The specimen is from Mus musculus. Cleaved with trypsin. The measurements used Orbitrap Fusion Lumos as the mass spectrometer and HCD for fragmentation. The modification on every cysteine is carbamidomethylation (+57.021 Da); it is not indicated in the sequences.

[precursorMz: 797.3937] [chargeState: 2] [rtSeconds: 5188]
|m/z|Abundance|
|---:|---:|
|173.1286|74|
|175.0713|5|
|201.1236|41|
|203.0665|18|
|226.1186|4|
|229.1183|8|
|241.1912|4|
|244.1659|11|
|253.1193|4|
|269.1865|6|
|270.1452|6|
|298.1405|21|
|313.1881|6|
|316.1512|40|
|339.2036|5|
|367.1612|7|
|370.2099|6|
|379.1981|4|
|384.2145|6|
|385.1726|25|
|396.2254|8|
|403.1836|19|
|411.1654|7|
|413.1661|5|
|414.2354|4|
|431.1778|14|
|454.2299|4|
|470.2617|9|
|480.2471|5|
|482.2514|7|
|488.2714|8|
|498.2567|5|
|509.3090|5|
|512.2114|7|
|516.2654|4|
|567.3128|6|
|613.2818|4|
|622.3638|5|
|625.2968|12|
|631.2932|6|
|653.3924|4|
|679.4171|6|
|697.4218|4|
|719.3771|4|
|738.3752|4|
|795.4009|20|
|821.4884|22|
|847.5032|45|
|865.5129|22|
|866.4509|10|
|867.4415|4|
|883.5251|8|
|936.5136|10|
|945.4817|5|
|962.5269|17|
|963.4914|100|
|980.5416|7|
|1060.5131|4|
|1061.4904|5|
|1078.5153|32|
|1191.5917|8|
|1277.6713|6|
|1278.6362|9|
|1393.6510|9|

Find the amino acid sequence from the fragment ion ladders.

The neutral mass of the precursor (m/z 797.3937, 2+) is 1592.773 Da.

From the C-terminus, the y series, with water plus one proton (19.018) as its origin:
y2 244.1659: +225.1481 = a gap consistent with K + P
y3 411.1654: +166.9995 = S(+79.97)
y4 512.2114: +101.0460 = T
y5 625.2968: +113.0854 = L/I
y6 738.3752: +113.0784 = L/I
y7 795.4009: +57.0257 = G
y8 866.4509: +71.0500 = A
y9 963.4914: +97.0405 = P
y10 1078.5153: +115.0239 = D
y11 1191.5917: +113.0764 = L/I
y12 1278.6362: +87.0445 = S
y13 1393.6510: +115.0148 = D
Last y ion to MH+: 200.13 = a gap consistent with L/I + S, or T + V

Series: b; read from: N-terminus; start: a proton (1.007):
b2 201.1236: +200.1163 = a gap consistent with L/I + S, or T + V
b3 316.1512: +115.0276 = D
b4 403.1836: +87.0324 = S
b5 516.2654: +113.0818 = L/I
b6 631.2932: +115.0278 = D

So far the sequence reads [200.1163 Da]DSLDPAGLLTS[Phospho][225.1481 Da], with masses in place of the unread parts. Leu and Ile weigh the same, so both are written L.

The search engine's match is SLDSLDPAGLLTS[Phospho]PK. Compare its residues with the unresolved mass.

200.1163 = SL (calculated 200.116)
225.1481 = PK (calculated 225.148)
Total: 1592.770 Da calculated, 1592.773 Da from the precursor.

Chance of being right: 99%
Fragment annotation: 963.49 -> y_9; 173.13 -> a_2; 201.12 -> b_2; 316.15 -> b_3; 1078.52 -> y_10; 385.17 -> b_4-H2O; 865.51 -> y_9-H3PO4; 298.14 -> b_3-H2O; 795.40 -> y_7; 403.18 -> b_4; 203.07 -> DS internal; 431.18 -> DSLD internal; 625.30 -> y_5; 244.17 -> y_2; 866.45 -> y_8; 1278.64 -> y_12; 1393.65 -> y_13; 1191.59 -> y_11; 229.12 -> LD internal; 488.27 -> a_5; 411.17 -> y_3; 482.25 -> y_9²⁺; 512.21 -> y_4; 980.54 -> y_10-H3PO4; 313.19 -> y_3-H3PO4; 631.29 -> b_6; 339.20 -> PAGL internal; 945.48 -> y_9-H2O; 498.26 -> b_5-H2O; 1061.49 -> y_10-NH3; 175.07 -> DS-CO internal; 226.12 -> PAG internal; 414.24 -> y_4-H3PO4; 1060.51 -> y_10-H2O; 697.42 -> y_7-H3PO4; 613.28 -> b_6-H2O; 738.38 -> y_6; 516.27 -> b_5